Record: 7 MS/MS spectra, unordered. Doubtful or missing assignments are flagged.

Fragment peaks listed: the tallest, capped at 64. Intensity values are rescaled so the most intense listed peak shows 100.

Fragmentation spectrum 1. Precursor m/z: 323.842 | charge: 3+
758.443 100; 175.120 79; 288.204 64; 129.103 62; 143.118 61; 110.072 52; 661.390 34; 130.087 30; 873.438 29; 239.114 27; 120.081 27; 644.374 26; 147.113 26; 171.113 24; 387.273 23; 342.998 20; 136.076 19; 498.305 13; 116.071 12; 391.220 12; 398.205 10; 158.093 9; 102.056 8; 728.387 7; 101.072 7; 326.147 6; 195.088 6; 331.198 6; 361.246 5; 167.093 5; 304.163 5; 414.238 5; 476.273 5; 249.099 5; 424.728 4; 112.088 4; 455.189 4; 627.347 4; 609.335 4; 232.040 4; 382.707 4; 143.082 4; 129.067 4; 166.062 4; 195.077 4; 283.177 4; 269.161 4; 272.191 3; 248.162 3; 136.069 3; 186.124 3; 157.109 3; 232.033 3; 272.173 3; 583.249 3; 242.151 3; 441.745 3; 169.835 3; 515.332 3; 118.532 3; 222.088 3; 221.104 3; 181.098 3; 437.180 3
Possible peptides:
1. STHEQVLR [0.99]
Chemical formula: C40H68N14O14
Theoretical neutral mass: 968.5039 Da
Cleavages seen: 7 of 7
Fragment annotation: y1 = 175.12, y2 = 288.20, y3 = 387.27, y4 = 515.33, y5 = 644.37, y6^2 = 391.22, y7^2 = 441.75, b3 = 326.15, b4 = 455.19, b5 = 583.25, b7^2 = 398.21, y1-18 = 157.11, y1-17 = 158.09, y4-17 = 498.31, y5-17 = 627.35, y6-17^2 = 382.71, b4-18 = 437.18, imm Q = 101.07, imm E = 102.06, imm H = 110.07, imm R-17 = 112.09

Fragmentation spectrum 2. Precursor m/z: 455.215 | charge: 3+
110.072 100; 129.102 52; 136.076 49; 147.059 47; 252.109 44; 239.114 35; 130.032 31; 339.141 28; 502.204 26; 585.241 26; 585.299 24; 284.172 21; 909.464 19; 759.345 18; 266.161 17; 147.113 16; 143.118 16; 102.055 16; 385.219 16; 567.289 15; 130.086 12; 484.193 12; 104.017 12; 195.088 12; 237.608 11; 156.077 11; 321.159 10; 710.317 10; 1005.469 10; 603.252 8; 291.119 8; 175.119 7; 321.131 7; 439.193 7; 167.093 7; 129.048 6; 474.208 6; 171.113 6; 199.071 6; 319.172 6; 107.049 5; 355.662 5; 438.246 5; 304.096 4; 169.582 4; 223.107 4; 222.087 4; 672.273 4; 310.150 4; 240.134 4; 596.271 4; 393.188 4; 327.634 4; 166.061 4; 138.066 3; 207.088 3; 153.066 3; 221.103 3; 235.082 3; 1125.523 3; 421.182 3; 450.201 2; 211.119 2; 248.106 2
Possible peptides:
1. THTGEKPYEC[Propionamide]K [0.75]
Fragment annotation: y1 = 147.11, y2 = 321.16, y3 = 450.20, y5 = 710.32, y5^2 = 355.66, y9 = 1125.52, b2 = 239.11, y1-18 = 129.10, y1-17 = 130.09, b2-18 = 221.10, a2 = 211.12, imm E = 102.06, imm H = 110.07, imm Y = 136.08

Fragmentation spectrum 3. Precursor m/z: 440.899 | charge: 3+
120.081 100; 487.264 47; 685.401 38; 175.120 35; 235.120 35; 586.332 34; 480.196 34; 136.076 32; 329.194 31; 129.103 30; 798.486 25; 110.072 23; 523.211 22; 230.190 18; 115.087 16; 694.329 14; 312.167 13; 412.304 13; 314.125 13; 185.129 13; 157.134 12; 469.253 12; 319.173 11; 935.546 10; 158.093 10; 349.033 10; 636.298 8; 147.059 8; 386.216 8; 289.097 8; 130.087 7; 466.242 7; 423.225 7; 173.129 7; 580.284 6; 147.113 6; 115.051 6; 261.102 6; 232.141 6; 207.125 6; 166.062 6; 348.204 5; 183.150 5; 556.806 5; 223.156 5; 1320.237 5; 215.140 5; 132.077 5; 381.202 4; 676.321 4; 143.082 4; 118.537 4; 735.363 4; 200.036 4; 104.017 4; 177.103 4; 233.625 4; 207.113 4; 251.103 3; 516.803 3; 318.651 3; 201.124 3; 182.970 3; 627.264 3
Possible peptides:
1. NC[Propionamide]PHIVVGTPGR [0.75]
Fragment annotation: y1 = 175.12, y2 = 232.14, y3 = 329.19, y5 = 487.26, y6 = 586.33, y7 = 685.40, y8 = 798.49, y9 = 935.55, y10^2 = 516.80, b2 = 289.10, b4 = 523.21, b5 = 636.30, b5^2 = 318.65, b6 = 735.36, y1-17 = 158.09, y3-17 = 312.17, y4-17^2 = 207.11, y5-18 = 469.25, a2 = 261.10, int. PH-28 = 207.13, int. PH = 235.12, int. PHI = 348.20, imm H = 110.07

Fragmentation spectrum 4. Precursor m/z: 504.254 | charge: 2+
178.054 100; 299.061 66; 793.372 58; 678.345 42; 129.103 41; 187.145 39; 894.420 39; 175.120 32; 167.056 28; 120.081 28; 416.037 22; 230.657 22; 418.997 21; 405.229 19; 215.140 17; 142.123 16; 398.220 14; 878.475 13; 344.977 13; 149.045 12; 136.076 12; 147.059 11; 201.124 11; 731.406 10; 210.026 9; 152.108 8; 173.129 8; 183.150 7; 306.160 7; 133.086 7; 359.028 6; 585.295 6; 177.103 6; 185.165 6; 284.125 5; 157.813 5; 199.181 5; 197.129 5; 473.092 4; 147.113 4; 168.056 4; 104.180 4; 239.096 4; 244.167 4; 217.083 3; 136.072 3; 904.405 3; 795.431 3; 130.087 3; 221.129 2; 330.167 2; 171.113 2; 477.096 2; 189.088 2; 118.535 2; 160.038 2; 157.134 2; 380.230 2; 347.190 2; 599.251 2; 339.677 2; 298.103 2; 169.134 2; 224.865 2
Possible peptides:
1. LTDC[Propionamide]VVMR [0.75]
Fragment annotation: y1 = 175.12, y2 = 306.16, y3 = 405.23, y5 = 678.35, y5^2 = 339.68, y6 = 793.37, y7 = 894.42, b2 = 215.14, b3 = 330.17, b2-18 = 197.13, a2 = 187.15

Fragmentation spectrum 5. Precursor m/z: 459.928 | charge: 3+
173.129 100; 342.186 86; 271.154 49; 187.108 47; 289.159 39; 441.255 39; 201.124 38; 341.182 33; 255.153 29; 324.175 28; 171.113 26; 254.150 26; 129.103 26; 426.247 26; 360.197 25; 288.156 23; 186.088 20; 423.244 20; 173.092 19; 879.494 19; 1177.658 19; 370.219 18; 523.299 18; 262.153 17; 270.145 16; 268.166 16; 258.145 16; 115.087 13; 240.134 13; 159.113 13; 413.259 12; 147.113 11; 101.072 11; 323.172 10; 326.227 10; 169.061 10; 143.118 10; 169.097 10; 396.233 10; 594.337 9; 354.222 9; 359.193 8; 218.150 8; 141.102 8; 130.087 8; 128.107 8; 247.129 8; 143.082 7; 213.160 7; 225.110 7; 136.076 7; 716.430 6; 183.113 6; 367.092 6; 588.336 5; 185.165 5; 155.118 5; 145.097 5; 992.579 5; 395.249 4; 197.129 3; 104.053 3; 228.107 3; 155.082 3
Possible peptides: not identified

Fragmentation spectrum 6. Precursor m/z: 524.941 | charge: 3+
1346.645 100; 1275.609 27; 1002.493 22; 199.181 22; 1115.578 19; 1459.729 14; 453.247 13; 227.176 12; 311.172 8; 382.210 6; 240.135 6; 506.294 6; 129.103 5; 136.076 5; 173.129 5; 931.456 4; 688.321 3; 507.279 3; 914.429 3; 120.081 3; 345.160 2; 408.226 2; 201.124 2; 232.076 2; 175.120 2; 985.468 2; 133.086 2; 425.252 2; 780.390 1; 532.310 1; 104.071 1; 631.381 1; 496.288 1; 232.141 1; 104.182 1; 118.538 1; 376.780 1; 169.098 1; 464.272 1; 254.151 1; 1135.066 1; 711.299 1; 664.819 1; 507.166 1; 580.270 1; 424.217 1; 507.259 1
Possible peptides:
1. LLAC[Carbamidomethyl]IASRPGQC[Propionamide]GR [0.70]
Fragment annotation: y1 = 175.12, y2 = 232.14, y6 = 688.32, y8 = 931.46, y9 = 1002.49, y10 = 1115.58, y11 = 1275.61, y12 = 1346.65, y13 = 1459.73, b2 = 227.18, y8-17 = 914.43, y9-17 = 985.47, y12-18^2 = 664.82, a2 = 199.18, int. AC[Carbamidomethyl] = 232.08, int. LAC[Carbamidomethyl] = 345.16

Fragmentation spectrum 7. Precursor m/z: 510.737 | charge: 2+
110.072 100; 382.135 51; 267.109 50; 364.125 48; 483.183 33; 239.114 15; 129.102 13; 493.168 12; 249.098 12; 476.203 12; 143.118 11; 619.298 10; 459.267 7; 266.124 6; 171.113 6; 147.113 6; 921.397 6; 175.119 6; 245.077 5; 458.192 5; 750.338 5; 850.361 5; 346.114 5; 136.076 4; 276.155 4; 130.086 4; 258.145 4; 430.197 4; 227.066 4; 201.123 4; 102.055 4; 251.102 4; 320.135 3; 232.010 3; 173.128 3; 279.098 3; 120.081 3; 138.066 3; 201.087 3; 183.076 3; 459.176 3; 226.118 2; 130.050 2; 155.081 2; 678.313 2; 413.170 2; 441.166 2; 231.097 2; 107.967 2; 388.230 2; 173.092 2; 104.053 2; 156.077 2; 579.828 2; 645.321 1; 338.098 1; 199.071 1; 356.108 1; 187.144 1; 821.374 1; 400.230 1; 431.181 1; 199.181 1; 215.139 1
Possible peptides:
1. VAGDC[Propionamide]LDEK [0.40]
Fragment annotation: y1 = 147.11, y2 = 276.16, y5 = 678.31, y7 = 850.36, y8 = 921.40, b2 = 171.11, y1-18 = 129.10, y1-17 = 130.09, y2-18 = 258.15, a2 = 143.12, imm E = 102.06

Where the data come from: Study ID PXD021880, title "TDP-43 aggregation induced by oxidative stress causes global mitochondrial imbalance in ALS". The sample under study is from Mus musculus. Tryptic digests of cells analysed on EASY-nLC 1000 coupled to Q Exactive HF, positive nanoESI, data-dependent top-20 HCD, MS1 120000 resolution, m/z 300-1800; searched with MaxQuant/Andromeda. The enzyme used for digestion was trypsin. Spectra were acquired on Q Exactive HF. The software merged each recognised isotope cluster into one peak at charge 1.